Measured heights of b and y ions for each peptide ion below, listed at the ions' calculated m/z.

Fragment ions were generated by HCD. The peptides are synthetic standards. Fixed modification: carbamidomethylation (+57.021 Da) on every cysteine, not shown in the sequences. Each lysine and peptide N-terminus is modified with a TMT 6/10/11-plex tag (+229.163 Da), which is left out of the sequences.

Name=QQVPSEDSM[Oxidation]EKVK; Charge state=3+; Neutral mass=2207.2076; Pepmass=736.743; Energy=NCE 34
MZ,I(rel),label
585.36,100,b(3)
598.36,71,y(6)++
486.29,67,b(2)
358.23,57,b(1)
812.44,57,y(10)++
376.28,38,y(1)
416.80,38,y(3)++
1013.51,29,b(7)
475.34,19,y(2)
481.33,19,y(4)++
655.87,10,y(7)++
861.97,10,y(11)++
916.98,10,b(12)++
926.00,10,y(12)++
867.44,5,b(11)++
898.48,5,b(6)

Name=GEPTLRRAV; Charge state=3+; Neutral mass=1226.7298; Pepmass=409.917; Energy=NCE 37
MZ,I(rel),label
416.23,100,b(2)
287.19,23,b(1)
406.76,20,y(7)++
614.33,7,b(4)
345.22,6,y(3)
358.23,5,y(6)++
442.26,4,b(6)++
513.29,4,b(3)
118.09,3,y(1)
189.12,1,y(2)
307.71,1,y(5)++
727.42,1,b(5)

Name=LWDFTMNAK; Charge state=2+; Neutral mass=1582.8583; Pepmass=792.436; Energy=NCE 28
MZ,I(rel),label
644.36,100,b(3)
940.51,92,y(6)
343.25,69,b(1)
1241.62,52,y(8)
793.44,48,y(5)
376.28,36,y(1)
529.33,24,b(2)
561.36,22,y(3)
1055.54,21,y(7)
791.43,19,b(4)
692.40,14,y(4)
892.48,13,b(5)
1208.60,12,b(8)
1137.56,10,b(7)
447.31,9,y(2)
1023.52,9,b(6)